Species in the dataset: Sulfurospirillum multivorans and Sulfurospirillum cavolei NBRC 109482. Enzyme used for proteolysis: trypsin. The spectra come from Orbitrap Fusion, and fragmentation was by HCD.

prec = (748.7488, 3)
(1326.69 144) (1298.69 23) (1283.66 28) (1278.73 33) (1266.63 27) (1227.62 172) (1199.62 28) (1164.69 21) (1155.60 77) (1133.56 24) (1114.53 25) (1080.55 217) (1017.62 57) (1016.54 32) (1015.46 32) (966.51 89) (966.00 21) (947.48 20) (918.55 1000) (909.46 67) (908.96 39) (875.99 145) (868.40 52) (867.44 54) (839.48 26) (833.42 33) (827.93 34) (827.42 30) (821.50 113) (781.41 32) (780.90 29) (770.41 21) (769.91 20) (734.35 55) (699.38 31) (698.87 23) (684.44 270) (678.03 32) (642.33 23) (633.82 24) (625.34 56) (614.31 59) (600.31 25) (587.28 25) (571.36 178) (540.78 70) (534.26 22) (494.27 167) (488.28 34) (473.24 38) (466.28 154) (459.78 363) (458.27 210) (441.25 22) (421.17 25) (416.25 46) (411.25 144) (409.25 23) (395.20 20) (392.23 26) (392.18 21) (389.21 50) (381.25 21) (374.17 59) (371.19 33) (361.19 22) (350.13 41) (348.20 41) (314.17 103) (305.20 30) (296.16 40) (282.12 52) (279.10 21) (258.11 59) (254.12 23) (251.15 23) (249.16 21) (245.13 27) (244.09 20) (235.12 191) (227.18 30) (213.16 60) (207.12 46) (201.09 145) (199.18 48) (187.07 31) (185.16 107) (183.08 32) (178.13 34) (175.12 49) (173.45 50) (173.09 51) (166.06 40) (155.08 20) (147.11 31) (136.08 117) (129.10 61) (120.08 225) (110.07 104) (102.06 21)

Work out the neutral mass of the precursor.
2243.225 Da = 3 × (m/z − 1.00728).

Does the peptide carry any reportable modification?
None.

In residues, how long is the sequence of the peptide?
20 residues in total.

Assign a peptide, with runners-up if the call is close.
LVSGHPFEVNFVPHLLPVSR (0.99)

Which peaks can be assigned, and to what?
y1 +R (175.12); y4 +PVS (458.27); y5 +L (571.36); y6 +L (684.44); y7 +H (821.50); y7(2+) (411.25); y8 +P (918.55); y8(2+) (459.78); y9 +V (1017.62); y10 +F (1164.69); y11 +N (1278.73); y15(2+) (875.99); y18(2+) +SGH (1016.54); y18(3+) (678.03); b2 +LV (213.16); b5 +SGH (494.27); b8 +PFE (867.44); b9 +V (966.51); b10 +N (1080.55); b10(2+) (540.78); b11 +F (1227.62); b11(2+) (614.31); b12 +V (1326.69); b14(2+) +PH (780.90); y4-17 (441.25); a2 (185.16); a5 (466.28); a11 (1199.62); a12 (1298.69); int(LL-28) (199.18); int(HP-28) (207.12); int(LL) (227.18); int(HP) (235.12); int(PF) (245.13); int(HL) (251.15); int(SGH) (282.12); int(PHL) (348.20); int(VNF) (361.19); int(PFE) (374.17); int(PFEV) (473.24); int(PFEVN) (587.28); int(PFEVNF) (734.35); immonium H (110.07); immonium F (120.08); b14(2+) iso1 (781.41)